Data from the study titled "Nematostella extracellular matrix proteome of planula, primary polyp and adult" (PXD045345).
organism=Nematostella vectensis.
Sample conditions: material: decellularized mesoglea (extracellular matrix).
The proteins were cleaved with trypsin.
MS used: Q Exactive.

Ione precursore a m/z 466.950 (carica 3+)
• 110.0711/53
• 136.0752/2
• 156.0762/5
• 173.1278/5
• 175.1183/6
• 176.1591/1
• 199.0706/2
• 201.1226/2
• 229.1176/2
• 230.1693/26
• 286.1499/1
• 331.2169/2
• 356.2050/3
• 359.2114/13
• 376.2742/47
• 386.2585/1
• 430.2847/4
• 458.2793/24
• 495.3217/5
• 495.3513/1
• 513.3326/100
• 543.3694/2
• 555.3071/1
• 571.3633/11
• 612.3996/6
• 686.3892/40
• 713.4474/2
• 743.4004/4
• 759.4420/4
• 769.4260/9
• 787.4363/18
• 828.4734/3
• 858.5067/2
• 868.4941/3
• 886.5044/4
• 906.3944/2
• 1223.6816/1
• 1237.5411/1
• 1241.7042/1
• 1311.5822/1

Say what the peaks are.
376.2742: y1 +K[+229.1629]
513.3326: y2 +H
612.3996: y3 +V
713.4474: y4 +T
828.4734: y5 +D
359.2114: b1 +[+229.1629]-E
458.2793: b2 +V
571.3633: b3 +I
686.3892: b4 +D
787.4363: b5 +T
886.5044: b6 +V
495.3217: y2-H2O
769.4260: b5-H2O
868.4941: b6-H2O
331.2169: a1
430.2847: a2
543.3694: a3
759.4420: a5
858.5067: a6
173.1278: internal-TV-CO
201.1226: internal-TV
229.1176: internal-ID
110.0711: H immonium
230.1693: intact tag

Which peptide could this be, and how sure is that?
[+229.1629]-EVIDTVHK[+229.1629]
Conf.: high, 99%
Competing matches: none found

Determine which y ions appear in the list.
y1, y2, y3, y4 and y5.